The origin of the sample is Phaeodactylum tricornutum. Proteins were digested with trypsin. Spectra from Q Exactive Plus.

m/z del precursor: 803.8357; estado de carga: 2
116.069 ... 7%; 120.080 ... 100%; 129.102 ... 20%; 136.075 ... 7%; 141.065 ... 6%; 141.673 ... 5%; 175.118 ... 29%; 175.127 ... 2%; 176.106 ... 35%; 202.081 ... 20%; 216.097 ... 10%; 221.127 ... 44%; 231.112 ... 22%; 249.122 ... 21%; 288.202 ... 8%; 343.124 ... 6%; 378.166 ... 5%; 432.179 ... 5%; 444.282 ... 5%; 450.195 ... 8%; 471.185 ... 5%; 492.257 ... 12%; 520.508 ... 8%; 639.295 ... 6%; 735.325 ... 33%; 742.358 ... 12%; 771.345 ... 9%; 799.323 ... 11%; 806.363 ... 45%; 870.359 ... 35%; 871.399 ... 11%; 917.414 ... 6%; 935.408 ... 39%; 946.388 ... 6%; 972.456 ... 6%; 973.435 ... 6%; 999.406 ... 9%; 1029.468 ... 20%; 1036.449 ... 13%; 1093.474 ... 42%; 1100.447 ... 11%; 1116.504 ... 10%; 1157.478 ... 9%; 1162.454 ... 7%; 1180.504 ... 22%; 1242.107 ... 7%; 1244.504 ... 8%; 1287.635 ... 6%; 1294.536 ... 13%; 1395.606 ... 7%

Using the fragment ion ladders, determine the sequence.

Precursor m/z = 803.8357, charge = 2+, neutral mass = 1605.657 Da.

y ions: C-terminus first, starting mass water plus a proton (19.018):
y1 175.118: +156.100 = R
y2 288.202: +113.084 = L/I
y4 492.257: +204.055 = a gap that could be G + M(+15.99)
y5 639.295: +147.038 = M(+15.99)
y6 799.323: +160.028 = C(+57.02)
y7 870.359: +71.036 = A
y8 999.406: +129.047 = E
y9 1100.447: +101.041 = T
y10 1157.478: +57.031 = G
y11 1244.504: +87.026 = S
Beyond the last y ion, up to the whole peptide (MH+): 362.16 = unidentified residues

We read the b series from the N-terminus, starting from a proton (1.007):
b2 249.122: +248.115 = a gap that could be F + T
b4 450.195: +201.073 = a gap that could be N + S

Joining the ladders at b 249.122 and y 1244.504: 114.05 = N

So far the sequence reads [248.115 Da]NSGTEAC(+57.02)M(+15.99)[204.055 Da]LR, with masses in place of the unread parts. Read L as L or I.

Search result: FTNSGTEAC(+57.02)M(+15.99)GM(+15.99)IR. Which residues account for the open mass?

248.115: FT, 248.116 by calculation
204.055: GM(+15.99), 204.057 by calculation
Its calculated mass is 1605.659 Da, and the precursor gives 1605.657.

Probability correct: 99%
What each peak is: [(120.080, "imm F"), (806.363, "y7-CH4SO"), (221.127, "a2"), (1093.474, "y10-CH4SO"), (935.408, "y8-CH4SO"), (870.359, "y7"), (735.325, "y6-CH4SO"), (175.118, "y1"), (231.112, "b2-H2O"), (1180.504, "y11-CH4SO"), (249.122, "b2"), (202.081, "internal-NS"), (1036.449, "y9-CH4SO"), (492.257, "y4"), (1100.447, "y9"), (799.323, "y6"), (216.097, "internal-TN"), (1157.478, "y10"), (999.406, "y8"), (288.202, "y2"), (1244.504, "y11"), (450.195, "b4"), (639.295, "y5")]